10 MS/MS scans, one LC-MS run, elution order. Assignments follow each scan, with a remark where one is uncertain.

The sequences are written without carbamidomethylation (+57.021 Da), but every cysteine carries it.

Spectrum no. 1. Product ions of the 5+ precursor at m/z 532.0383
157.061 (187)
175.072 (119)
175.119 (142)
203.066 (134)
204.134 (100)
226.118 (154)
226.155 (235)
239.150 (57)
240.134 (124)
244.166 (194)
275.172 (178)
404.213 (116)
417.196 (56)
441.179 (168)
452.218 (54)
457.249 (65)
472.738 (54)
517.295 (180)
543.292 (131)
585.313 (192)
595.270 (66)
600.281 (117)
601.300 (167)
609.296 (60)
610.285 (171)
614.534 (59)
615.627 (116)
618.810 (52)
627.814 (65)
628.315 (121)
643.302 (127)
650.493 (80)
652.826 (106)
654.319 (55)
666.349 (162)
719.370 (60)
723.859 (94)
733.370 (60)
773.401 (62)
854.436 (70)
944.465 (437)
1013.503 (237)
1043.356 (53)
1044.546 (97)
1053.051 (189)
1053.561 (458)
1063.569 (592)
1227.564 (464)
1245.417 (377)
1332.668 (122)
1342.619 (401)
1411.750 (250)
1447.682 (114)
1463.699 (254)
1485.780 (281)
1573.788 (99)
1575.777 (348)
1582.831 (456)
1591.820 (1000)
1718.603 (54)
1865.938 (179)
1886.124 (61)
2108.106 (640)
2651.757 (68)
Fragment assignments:
204.134	y2
275.172	y3
404.213	y4
517.295	y5
733.370	y7
944.465	y9
472.738	y9^2
585.313	y11^2
1411.750	y13
1227.564	y22^2
203.066	b2
1245.417	b11
175.072	a2
Proposed peptide: SDSSHRDDDDDNKPKPNTDLEAGK 90%
Calculated monoisotopic mass: 2655.1645 Da
Precursor error: -3.5 ppm
Order not fixed by the main ion series: S1-D2, S3-D11, N12-K13, P14-K15, P16-N17, T18-D19, G23-K24

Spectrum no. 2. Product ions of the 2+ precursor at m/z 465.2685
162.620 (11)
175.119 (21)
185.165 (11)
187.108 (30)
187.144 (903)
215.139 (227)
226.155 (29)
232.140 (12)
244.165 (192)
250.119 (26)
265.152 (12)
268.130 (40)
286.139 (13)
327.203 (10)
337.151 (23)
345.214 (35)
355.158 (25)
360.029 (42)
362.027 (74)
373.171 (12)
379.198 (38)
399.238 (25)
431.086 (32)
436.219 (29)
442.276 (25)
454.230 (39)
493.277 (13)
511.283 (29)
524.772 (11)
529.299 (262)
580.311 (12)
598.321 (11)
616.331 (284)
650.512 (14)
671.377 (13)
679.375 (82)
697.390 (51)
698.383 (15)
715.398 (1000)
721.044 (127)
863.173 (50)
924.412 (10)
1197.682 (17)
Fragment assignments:
244.165	y2
345.214	y3
529.299	y5
265.152	y5^2
616.331	y6
715.398	y7
215.139	b2
226.155	y2-18
327.203	y3-18
511.283	y5-18
598.321	y6-18
697.390	y7-18
187.144	a2
187.108	internal VS
268.130	internal PST-18
286.139	internal PST
373.171	internal SPST
Proposed peptide: TIVSPSTPK 85%; something unlisted 15%
Calculated monoisotopic mass: 928.5229 Da
Precursor error: -0.5 ppm
Order not fixed by the main ion series: T1-I2, P5-S6, P8-K9

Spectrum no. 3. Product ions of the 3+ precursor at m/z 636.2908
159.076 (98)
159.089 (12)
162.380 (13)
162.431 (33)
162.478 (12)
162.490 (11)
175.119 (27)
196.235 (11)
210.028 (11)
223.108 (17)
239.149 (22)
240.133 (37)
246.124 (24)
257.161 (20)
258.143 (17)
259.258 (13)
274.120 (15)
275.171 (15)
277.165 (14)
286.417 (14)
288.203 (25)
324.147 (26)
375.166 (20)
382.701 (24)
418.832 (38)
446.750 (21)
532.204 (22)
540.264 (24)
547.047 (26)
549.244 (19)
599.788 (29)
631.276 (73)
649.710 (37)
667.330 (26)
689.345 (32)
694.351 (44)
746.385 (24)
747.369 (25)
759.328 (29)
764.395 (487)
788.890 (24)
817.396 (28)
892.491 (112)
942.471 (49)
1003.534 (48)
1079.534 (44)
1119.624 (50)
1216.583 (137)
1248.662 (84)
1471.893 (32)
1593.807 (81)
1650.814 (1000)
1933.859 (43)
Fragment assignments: no assignments
Proposed peptide: not identified

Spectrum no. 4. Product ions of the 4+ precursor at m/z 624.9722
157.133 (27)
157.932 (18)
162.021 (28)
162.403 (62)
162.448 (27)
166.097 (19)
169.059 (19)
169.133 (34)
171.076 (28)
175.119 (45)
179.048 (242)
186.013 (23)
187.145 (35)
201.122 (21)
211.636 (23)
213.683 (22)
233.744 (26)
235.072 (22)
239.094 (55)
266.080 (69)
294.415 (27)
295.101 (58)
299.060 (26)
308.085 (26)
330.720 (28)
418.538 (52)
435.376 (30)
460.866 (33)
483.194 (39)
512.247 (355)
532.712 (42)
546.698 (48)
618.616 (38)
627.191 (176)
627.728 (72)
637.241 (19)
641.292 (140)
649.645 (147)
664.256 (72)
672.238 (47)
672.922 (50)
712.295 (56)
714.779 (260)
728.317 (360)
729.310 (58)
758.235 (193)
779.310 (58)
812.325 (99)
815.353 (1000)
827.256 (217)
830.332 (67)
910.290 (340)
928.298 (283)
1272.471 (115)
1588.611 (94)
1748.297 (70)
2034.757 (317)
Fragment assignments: no assignments
Proposed peptide: not identified

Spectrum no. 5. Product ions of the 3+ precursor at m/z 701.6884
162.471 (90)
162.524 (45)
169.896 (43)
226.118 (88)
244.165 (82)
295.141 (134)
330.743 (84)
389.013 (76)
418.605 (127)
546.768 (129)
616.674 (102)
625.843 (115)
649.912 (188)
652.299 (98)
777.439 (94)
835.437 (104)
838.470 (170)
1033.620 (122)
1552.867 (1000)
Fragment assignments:
244.165	y2
838.470	y8
1552.867	y14
226.118	internal PQ
Proposed peptide: SAS[Phospho]PQPTFQIKPETPVAPK 45%; S[Phospho]ASPQPTFQIKPETPVAPK 15%; something unlisted 40%

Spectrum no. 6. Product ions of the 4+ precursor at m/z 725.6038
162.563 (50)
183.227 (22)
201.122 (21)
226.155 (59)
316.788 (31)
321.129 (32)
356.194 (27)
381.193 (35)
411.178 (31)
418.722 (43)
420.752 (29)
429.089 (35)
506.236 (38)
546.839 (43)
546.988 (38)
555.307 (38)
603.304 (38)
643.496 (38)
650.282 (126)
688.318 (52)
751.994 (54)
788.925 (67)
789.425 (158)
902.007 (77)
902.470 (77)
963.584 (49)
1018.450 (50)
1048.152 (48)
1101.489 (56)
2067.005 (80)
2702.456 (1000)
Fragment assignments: no assignments
Proposed peptide: no peptide assigned

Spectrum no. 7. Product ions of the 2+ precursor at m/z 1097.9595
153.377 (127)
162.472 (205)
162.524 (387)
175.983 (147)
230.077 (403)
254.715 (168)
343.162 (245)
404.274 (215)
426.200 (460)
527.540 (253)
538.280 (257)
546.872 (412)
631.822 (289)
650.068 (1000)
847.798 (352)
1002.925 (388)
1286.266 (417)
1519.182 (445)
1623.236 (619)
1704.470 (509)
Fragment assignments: no assignments
Proposed peptide: no confident match

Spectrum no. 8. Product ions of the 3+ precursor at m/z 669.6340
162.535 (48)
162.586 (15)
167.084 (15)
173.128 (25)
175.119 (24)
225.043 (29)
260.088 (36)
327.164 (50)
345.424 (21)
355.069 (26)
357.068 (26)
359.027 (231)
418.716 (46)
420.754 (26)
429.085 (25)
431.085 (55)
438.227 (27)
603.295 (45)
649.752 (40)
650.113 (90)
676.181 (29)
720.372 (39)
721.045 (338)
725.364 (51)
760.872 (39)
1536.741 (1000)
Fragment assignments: no assignments
Proposed peptide: no peptide assigned

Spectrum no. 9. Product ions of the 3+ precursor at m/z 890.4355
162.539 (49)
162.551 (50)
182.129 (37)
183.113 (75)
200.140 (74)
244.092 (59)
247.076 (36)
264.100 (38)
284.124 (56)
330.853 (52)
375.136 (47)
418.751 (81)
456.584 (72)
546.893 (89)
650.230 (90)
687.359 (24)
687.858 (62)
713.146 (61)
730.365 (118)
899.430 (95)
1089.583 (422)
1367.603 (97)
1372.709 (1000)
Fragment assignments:
1089.583	y9
1372.709	y12
730.365	y13^2
200.140	a2
244.092	internal DQ
247.076	internal MD
284.124	internal PGE
375.136	internal MDQ
Proposed peptide: QVMDQISGGFFSPGEPDQFKDIVK 60%; something unlisted 40%

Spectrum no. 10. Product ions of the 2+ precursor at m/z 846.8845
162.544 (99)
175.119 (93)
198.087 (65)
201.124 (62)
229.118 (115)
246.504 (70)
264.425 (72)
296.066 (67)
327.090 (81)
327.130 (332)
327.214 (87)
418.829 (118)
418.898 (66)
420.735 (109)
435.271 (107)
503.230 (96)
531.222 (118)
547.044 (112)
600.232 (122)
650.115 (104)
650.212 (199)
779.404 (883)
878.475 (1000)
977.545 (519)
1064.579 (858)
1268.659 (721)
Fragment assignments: no assignments
Proposed peptide: unassigned

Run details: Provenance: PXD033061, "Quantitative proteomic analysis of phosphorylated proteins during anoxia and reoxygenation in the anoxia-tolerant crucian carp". Species of origin: Carassius carassius. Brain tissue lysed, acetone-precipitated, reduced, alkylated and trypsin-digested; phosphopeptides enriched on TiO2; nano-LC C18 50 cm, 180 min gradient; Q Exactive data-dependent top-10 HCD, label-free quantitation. Experimental condition: material: brain; extract: phosphopeptides (TiO2 enrichment). Digestion was done with trypsin. Run on Q Exactive.